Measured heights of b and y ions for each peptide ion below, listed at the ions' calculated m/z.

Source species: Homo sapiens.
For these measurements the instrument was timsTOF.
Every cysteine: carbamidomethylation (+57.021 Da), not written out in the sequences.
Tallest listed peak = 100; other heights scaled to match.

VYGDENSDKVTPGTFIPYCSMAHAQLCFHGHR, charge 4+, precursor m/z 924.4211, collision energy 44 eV
369.199 62 y(3)
435.187 60 b(4)
506.258 68 y(4)
631.802 97 y(10)^2
653.327 56 y(5)
732.336 52 b(14)^2
805.870 100 b(15)^2
813.357 49 y(6)
856.372 81 y(14)^2
862.412 74 b(16)^2
880.332 63 b(8)
926.441 41 y(7)
937.903 41 y(15)^2
986.430 82 y(16)^2
1008.427 22 b(9)
1054.500 51 y(8)
1125.537 43 y(9)
1208.543 55 b(11)
1262.596 8 y(10)
1285.570 21 b(23)^2
1305.596 22 b(12)
1333.633 29 y(11)

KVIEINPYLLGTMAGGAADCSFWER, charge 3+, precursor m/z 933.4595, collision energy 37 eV
442.690 44 y(6)^2
490.241 29 y(3)
535.816 100 b(9)^2
583.381 45 b(5)
592.358 59 b(10)^2
620.869 39 b(11)^2
628.262 45 y(11)^2
637.309 26 y(4)
663.780 58 y(12)^2
671.392 29 b(12)^2
697.424 51 b(6)
729.300 59 y(13)^2
772.431 39 b(14)^2
794.477 34 b(7)
800.942 54 b(15)^2
829.453 27 b(16)^2
864.877 36 y(16)^2
864.971 41 b(17)^2
884.372 19 y(6)
957.540 26 b(8)
999.399 51 y(7)
1038.019 10 b(20)^2
1051.477 25 y(19)^2
1070.436 82 y(8)
1070.625 32 b(9)
1141.473 33 y(9)
1183.708 24 b(10)
1198.495 24 y(10)
1255.516 54 y(11)
1326.553 20 y(12)
1341.778 26 b(12)

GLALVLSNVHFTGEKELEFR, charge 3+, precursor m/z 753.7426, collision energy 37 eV
242.150 86 b(3)
355.234 98 b(4)
411.229 95 y(6)^2
454.302 55 b(5)
564.314 42 y(4)
567.386 64 b(6)
576.332 80 b(11)^2
628.320 21 y(10)^2
654.419 46 b(7)
696.849 97 y(11)^2
746.383 51 y(12)^2
803.405 69 y(13)^2
821.452 9 y(6)
846.921 58 y(14)^2
903.463 79 y(15)^2
952.997 100 y(16)^2
1009.539 57 y(17)^2
1045.057 59 y(18)^2

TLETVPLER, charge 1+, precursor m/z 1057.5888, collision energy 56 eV
344.182 73 b(3)
445.229 100 b(4)
514.298 71 y(4)
714.414 48 y(6)
883.477 23 b(8)

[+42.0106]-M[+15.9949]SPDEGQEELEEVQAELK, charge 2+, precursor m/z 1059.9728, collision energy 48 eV
460.277 89 y(4)
588.335 100 y(5)
687.404 85 y(6)
816.446 21 y(7)
945.489 58 y(8)
1058.573 99 y(9)
1501.738 63 y(13)
1630.781 11 y(14)

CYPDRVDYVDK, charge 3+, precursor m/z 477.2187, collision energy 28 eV
262.140 62 y(2)
447.738 62 y(7)^2
453.692 73 b(7)^2
505.251 52 y(8)^2
524.271 60 y(4)
553.777 100 y(9)^2
635.309 86 y(10)^2
791.350 24 b(6)
894.468 18 y(7)
1009.495 23 y(8)
1069.441 35 b(8)

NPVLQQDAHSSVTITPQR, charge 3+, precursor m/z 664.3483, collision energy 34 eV
311.171 40 b(3)
400.230 64 y(3)
424.255 27 b(4)
501.278 40 y(4)
502.251 46 b(9)^2
552.314 18 b(5)
614.362 12 y(5)
656.336 10 y(12)^2
715.410 58 y(6)
720.365 40 y(13)^2
784.395 40 y(14)^2
796.407 28 b(15)^2
814.478 14 y(7)
840.937 100 y(15)^2
866.437 8 b(8)
890.471 23 y(16)^2
901.510 15 y(8)
988.542 74 y(9)
1125.601 8 y(10)

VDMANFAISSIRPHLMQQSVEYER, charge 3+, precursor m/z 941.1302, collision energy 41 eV
346.143 100 b(3)
467.225 58 y(3)
531.223 22 b(5)
585.266 52 y(9)^2
678.292 18 b(6)
749.329 44 b(7)
758.864 20 y(12)^2
782.368 47 y(6)
936.973 54 y(15)^2
980.489 51 y(16)^2
1038.485 54 y(8)
1064.027 50 b(19)^2
1072.549 26 y(18)^2
1146.084 87 y(19)^2
1169.526 17 y(9)
1203.105 41 y(20)^2
1238.624 53 y(21)^2
1305.662 89 b(12)